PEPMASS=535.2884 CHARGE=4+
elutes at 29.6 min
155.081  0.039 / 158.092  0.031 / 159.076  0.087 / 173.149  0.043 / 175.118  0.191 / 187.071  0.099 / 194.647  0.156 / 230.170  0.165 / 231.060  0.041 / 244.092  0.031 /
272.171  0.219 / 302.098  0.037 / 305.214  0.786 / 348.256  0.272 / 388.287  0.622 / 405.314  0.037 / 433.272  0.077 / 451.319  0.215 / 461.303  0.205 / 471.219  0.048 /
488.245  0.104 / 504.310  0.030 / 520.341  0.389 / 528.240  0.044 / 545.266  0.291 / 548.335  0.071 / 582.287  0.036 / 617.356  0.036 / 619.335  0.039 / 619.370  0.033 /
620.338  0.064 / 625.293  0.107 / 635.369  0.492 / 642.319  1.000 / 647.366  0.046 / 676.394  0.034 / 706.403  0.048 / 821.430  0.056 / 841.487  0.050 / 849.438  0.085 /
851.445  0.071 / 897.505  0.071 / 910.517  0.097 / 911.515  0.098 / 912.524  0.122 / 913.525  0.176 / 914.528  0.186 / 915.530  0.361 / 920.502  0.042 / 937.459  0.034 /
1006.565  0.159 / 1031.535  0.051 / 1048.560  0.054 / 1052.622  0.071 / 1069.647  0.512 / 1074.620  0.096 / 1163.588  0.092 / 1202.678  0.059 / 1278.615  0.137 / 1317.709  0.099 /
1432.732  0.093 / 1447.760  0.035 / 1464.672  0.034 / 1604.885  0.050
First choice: SK[+304.2071]DADDQK[+304.2071]PGPSER - 99%
Modifications: a TMTpro tag on K2 and a TMTpro tag on K8
Molecular formula: C77[13C]14H150N22[15N]4O32
Theoretical neutral mass: 2137.1261 Da
Precursor error: -0.7 ppm
Explained intensity: 44%
Bonds covered: 10 of 13
From protein: Scaffold attachment factor B1 (Safb, D3YXK2)
Position in protein: 558-571
Precursor neutral mass: 2137.124 Da
Stretches of unproven order: S1-K2, P11-E13
Peak assignments:
- y6, 642.319
- whole tag, 305.214
- b3, 635.369
- b2, 520.341
- y5, 545.266
- y1, 175.118
- y6-17, 625.293
- y4, 488.245
- y9, 1317.709
- y7, 1074.620
- y10, 1432.732
- y8, 1202.678
- b5, 821.430
- b4, 706.403
- y4-17, 471.219
- y5-17, 528.240
- int. DAD, 302.098
- b3-18, 617.356
- int. DQK[+304.2071], 676.394
- int. K[+304.2071]DA, 619.370
- y1-17, 158.092

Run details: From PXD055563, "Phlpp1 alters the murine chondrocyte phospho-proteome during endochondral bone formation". This sample is of Mus musculus origin. Sample details: material: chondrocytes; extract: total protein (unenriched); fraction: 03. Proteins were digested with trypsin. Which instrument? Orbitrap Fusion Lumos.